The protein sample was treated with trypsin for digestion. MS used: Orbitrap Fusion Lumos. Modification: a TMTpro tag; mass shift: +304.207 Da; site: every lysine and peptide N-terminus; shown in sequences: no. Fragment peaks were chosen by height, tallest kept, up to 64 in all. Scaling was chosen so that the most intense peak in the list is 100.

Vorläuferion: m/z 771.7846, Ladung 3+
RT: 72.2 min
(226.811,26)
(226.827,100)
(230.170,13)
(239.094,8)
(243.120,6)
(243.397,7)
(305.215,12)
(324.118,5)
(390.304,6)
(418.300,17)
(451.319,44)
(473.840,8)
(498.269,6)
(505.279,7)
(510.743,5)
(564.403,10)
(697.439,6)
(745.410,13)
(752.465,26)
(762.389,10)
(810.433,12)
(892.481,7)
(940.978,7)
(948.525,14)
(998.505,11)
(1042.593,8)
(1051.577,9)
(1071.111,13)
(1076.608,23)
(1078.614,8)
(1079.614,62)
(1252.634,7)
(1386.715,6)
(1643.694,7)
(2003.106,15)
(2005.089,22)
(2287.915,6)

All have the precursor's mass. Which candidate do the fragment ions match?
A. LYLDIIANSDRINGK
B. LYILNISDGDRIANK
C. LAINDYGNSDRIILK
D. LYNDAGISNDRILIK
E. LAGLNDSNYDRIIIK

It is D, LYNDAGISNDRILIK.

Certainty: confident, 99%
Explained peaks:
305.215 intact tag
390.304 a(1)
418.300 b(1)
451.319 y(1)
473.840 y(5)^2+
564.403 y(2)
752.465 y(11)^2+
762.389 b(11)^2+
810.433 b(4)
948.525 y(14)^2+
1051.577 b(7)
1252.634 b(9)